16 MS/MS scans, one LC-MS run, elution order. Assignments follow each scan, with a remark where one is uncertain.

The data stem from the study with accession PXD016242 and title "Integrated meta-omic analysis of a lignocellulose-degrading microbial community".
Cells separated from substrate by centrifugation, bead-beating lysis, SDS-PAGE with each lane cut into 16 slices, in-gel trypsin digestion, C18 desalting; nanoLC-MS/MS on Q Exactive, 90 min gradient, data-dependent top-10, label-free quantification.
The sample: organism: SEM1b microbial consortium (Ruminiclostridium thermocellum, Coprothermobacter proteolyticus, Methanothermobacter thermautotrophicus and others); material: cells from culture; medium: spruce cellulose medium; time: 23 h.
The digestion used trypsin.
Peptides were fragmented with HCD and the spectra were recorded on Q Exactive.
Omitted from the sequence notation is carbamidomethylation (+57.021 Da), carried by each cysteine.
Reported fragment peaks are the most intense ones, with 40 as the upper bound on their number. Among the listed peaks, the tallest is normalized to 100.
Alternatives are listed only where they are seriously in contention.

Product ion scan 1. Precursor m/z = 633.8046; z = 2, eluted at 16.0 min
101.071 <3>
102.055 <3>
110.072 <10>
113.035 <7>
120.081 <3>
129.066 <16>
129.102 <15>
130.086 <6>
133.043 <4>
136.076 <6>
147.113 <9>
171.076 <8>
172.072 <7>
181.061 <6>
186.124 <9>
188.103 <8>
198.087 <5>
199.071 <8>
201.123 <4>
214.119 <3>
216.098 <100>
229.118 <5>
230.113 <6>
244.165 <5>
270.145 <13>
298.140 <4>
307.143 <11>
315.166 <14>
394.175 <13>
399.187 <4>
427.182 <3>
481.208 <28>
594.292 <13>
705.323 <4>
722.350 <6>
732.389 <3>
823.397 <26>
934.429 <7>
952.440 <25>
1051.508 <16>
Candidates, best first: no confident match
Measured neutral mass: 1265.595 Da

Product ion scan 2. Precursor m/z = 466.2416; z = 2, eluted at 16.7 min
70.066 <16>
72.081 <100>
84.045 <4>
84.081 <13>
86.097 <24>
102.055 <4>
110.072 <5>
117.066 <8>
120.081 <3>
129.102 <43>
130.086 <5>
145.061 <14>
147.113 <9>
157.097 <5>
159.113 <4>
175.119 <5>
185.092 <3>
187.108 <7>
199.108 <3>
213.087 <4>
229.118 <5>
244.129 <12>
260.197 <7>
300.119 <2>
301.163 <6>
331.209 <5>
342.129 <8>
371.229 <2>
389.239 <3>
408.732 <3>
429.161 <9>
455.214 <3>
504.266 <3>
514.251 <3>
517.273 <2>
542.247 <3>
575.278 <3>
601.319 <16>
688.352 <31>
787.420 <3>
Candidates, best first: no reliable match
Measured neutral mass: 930.469 Da

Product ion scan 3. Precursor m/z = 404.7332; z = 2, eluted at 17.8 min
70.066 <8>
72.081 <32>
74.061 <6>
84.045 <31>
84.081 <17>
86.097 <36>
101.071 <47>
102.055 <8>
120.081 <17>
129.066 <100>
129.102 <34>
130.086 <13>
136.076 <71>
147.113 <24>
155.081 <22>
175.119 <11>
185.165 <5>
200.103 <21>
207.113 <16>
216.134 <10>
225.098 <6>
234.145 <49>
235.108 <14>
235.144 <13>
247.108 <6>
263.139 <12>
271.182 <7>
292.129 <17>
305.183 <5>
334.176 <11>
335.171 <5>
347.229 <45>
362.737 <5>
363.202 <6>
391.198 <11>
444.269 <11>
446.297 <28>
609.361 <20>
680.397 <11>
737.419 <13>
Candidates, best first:
#1 AGYEIKK (0.50)
#2 YANILSK (0.10)
The fragments do not clearly separate these candidates.
Measured neutral mass: 807.452 Da
Peak labels, taking the likeliest candidate: 147.113 is y1 | 680.397 is y5 | 737.419 is y6 | 129.066 is b2 | 292.129 is b3 | 129.102 is y1-H2O | 130.086 is y1-NH3 | 101.071 is a2 | 84.045 is imm E-H2O | 84.081 is imm K-NH3 | 86.097 is imm L/I | 102.055 is imm E | 136.076 is imm Y

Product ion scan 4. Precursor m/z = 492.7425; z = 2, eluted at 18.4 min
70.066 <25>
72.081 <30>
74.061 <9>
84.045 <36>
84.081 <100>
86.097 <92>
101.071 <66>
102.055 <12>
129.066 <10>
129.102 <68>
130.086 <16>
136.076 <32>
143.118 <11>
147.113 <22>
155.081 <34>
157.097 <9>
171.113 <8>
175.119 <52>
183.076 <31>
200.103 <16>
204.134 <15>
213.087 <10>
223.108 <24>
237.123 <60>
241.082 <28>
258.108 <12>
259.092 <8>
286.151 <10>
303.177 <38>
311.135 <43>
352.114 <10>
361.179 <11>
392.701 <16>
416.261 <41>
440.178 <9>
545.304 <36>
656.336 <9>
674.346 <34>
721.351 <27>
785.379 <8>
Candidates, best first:
#1 [Gln->pyro-Glu]-QAQEELQR (0.98)
Mass error: +3.3 ppm
Cleavages seen: 6 of 7
Protein's organism: Coprothermobacter proteolyticus
Measured neutral mass: 983.470 Da
Peak labels: 175.119 is y1 | 303.177 is y2 | 416.261 is y3 | 545.304 is y4 | 674.346 is y5 | 183.076 is b2 | 311.135 is b3 | 440.178 is b4 | 286.151 is y2-NH3 | 656.336 is y5-H2O | 785.379 is y6-NH3 | 392.701 is y6-H2O^2+ | 84.045 is a1 | 155.081 is a2 | 200.103 is AQ internal | 241.082 is EE-H2O internal | 258.108 is QE internal | 259.092 is EE internal | 86.097 is imm L/I | 101.071 is imm Q | 102.055 is imm E

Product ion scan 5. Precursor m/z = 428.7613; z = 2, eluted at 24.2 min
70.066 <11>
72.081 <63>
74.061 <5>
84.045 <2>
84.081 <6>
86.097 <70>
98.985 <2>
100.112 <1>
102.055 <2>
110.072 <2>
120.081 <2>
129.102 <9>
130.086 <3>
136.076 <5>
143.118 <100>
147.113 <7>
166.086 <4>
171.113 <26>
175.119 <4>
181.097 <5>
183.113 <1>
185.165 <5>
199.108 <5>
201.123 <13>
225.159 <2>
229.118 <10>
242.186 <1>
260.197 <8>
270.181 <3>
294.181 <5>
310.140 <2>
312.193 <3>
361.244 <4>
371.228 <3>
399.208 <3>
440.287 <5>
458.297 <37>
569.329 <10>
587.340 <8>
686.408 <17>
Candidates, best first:
#1 GLVEPTLK (0.98)
Mass error: +1.7 ppm
Cleavages seen: 6 of 7
Protein's organism: Tepidanaerobacter acetatoxydans
Measured neutral mass: 855.508 Da
Peak labels: 147.113 is y1 | 260.197 is y2 | 361.244 is y3 | 458.297 is y4 | 587.340 is y5 | 686.408 is y6 | 171.113 is b2 | 270.181 is b3 | 129.102 is y1-H2O | 130.086 is y1-NH3 | 440.287 is y4-H2O | 569.329 is y5-H2O | 143.118 is a2 | 242.186 is a3 | 181.097 is PT-H2O internal | 199.108 is PT internal | 201.123 is VE-CO internal | 229.118 is VE internal | 294.181 is PTL-H2O internal | 312.193 is PTL internal | 70.066 is imm P | 72.081 is imm V | 74.061 is imm T | 84.045 is imm E-H2O | 84.081 is imm K-NH3 | 86.097 is imm L/I | 102.055 is imm E

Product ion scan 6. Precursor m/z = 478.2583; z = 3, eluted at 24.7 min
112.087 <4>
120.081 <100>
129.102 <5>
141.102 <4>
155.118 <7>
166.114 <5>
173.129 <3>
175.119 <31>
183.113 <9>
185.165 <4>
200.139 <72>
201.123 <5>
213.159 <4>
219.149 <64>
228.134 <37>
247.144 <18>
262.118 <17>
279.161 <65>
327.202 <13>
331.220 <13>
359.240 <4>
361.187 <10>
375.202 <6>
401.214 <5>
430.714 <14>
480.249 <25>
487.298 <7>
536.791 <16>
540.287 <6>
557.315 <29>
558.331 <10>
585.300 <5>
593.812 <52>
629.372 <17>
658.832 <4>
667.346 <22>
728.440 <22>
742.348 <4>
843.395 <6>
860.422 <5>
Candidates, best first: no confident match
Measured neutral mass: 1431.753 Da

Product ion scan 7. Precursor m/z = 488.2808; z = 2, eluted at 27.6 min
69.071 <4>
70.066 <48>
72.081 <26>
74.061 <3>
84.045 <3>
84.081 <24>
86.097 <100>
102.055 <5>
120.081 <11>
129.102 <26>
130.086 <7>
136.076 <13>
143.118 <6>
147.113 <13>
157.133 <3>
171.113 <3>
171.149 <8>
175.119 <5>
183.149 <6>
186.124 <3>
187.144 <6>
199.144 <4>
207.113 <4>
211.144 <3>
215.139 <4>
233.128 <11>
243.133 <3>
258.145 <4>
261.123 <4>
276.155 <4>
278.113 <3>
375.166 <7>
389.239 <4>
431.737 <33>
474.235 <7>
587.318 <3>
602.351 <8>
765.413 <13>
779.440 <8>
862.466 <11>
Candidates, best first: no reliable match
Measured neutral mass: 974.547 Da

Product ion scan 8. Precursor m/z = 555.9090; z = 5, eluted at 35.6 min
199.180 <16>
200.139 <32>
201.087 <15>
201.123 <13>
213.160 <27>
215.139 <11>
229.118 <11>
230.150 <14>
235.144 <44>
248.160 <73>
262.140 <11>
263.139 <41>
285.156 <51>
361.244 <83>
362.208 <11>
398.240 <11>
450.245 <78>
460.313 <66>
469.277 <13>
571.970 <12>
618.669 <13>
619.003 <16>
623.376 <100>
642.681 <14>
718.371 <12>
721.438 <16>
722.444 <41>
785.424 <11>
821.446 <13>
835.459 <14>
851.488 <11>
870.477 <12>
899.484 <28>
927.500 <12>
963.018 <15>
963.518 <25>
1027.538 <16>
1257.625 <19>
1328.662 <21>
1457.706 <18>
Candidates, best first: unknown
Measured neutral mass: 2774.509 Da

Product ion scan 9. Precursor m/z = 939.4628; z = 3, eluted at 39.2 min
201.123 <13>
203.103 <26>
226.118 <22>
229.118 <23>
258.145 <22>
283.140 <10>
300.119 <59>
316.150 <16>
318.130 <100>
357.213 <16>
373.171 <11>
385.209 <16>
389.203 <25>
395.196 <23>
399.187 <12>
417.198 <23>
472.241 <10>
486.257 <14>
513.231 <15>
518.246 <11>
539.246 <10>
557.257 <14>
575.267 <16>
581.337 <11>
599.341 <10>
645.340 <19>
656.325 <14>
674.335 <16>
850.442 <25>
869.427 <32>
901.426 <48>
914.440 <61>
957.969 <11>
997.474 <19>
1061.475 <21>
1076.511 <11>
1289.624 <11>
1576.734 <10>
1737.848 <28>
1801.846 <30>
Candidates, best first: not identified
Measured neutral mass: 2815.367 Da

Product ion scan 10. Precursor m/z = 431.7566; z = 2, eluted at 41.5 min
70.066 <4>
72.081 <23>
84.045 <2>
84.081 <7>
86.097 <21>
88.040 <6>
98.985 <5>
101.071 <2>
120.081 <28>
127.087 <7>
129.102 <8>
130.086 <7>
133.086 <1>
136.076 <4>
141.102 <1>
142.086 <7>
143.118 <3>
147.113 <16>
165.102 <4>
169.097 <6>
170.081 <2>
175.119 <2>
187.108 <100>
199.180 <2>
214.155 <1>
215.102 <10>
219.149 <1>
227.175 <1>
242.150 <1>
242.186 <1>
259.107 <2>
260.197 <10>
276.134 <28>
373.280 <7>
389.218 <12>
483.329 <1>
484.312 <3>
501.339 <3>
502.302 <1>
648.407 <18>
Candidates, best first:
#1 DVFQILK (0.90)
Mass error: +3.1 ppm
Cleavages seen: 5 of 6
Protein's organism: Thermoclostridium stercorarium
Measured neutral mass: 861.499 Da
Peak labels: 147.113 is y1 | 260.197 is y2 | 373.280 is y3 | 501.339 is y4 | 648.407 is y5 | 215.102 is b2 | 129.102 is y1-H2O | 130.086 is y1-NH3 | 242.186 is y2-H2O | 483.329 is y4-H2O | 484.312 is y4-NH3 | 88.040 is a1 | 187.108 is a2 | 199.180 is IL-CO internal | 214.155 is QI-CO internal | 227.175 is IL internal | 242.150 is QI internal | 276.134 is FQ internal | 389.218 is FQI internal | 502.302 is FQIL internal | 72.081 is imm V | 84.045 is imm Q-NH3 | 84.081 is imm K-NH3 | 86.097 is imm L/I | 101.071 is imm Q | 120.081 is imm F

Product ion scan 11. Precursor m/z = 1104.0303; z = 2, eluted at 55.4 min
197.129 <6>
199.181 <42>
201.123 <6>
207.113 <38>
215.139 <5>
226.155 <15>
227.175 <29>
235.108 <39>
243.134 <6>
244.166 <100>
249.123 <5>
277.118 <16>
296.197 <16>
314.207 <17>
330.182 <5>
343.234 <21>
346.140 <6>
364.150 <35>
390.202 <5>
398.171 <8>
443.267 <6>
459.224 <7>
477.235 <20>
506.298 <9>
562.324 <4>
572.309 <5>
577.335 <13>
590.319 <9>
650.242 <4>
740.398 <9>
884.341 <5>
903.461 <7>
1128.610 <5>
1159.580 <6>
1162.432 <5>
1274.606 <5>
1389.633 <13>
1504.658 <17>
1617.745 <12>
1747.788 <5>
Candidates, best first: unassigned
Measured neutral mass: 2206.046 Da

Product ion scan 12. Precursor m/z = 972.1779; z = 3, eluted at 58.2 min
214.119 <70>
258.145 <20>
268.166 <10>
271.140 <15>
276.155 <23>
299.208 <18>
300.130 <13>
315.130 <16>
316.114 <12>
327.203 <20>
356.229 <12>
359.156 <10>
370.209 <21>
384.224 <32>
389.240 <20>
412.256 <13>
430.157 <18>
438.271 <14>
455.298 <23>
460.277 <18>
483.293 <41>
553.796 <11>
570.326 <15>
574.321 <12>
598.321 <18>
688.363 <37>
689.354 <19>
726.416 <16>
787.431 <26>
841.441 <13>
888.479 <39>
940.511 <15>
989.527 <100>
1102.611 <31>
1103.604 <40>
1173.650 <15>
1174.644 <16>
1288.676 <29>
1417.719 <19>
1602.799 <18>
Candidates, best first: not identified
Measured neutral mass: 2913.512 Da

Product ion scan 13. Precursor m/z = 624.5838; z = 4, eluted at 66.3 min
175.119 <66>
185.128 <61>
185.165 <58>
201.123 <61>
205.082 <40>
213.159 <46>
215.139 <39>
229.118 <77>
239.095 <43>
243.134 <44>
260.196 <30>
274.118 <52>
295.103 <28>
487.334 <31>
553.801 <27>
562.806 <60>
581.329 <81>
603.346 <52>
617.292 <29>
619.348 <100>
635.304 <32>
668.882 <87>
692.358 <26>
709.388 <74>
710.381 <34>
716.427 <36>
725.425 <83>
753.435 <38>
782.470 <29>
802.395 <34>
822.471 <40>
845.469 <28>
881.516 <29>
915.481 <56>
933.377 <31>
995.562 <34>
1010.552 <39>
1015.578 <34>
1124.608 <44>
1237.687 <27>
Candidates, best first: none found
Measured neutral mass: 2494.306 Da

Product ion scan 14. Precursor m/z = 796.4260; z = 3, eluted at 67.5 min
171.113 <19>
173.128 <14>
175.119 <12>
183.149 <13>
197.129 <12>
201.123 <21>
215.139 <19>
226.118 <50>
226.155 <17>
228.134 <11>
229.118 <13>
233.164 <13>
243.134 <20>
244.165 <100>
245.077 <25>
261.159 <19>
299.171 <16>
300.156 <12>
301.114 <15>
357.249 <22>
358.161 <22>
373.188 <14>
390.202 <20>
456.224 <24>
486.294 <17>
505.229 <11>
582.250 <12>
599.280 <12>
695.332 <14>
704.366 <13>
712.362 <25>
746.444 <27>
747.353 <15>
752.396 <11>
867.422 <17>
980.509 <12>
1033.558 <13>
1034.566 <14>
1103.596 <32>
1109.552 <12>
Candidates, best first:
#1 AVQNGELPQFTVDELFIEIPK (0.90)
Mass error: +5.9 ppm
Cleavages seen: 9 of 20
Protein's organism: Acetivibrio thermocellus
Measured neutral mass: 2386.256 Da
Peak labels: 244.165 is y2 | 357.249 is y3 | 486.294 is y4 | 746.444 is y6 | 1103.596 is y9 | 171.113 is b2 | 299.171 is b3 | 599.280 is b6 | 712.362 is b7 | 226.155 is y2-H2O | 582.250 is b6-NH3 | 695.332 is b7-NH3 | 300.156 is GEL internal | 301.114 is NGE internal | 358.161 is DEL internal | 373.188 is PQF internal | 390.202 is ELF internal | 505.229 is DELF internal

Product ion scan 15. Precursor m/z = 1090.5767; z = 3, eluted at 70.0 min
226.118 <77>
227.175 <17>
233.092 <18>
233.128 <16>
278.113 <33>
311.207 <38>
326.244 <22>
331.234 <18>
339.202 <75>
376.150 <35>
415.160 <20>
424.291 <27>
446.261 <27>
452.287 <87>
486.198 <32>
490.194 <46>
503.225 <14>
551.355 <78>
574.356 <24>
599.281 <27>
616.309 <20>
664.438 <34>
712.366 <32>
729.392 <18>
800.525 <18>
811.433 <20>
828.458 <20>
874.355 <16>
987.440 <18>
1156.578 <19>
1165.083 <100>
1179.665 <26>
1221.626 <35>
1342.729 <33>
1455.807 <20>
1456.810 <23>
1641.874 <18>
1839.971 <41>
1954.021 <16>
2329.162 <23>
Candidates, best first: none found
Measured neutral mass: 3268.708 Da

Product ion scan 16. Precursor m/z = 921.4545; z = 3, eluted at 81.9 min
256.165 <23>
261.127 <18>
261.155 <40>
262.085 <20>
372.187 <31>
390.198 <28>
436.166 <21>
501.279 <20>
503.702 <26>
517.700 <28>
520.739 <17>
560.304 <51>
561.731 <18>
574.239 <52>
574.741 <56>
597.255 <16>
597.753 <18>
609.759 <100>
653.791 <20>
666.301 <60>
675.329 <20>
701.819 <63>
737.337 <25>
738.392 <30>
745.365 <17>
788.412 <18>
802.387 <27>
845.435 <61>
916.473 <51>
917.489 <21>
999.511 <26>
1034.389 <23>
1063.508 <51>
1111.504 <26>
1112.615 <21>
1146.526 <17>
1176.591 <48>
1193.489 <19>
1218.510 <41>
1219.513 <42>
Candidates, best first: no reliable match
Measured neutral mass: 2761.342 Da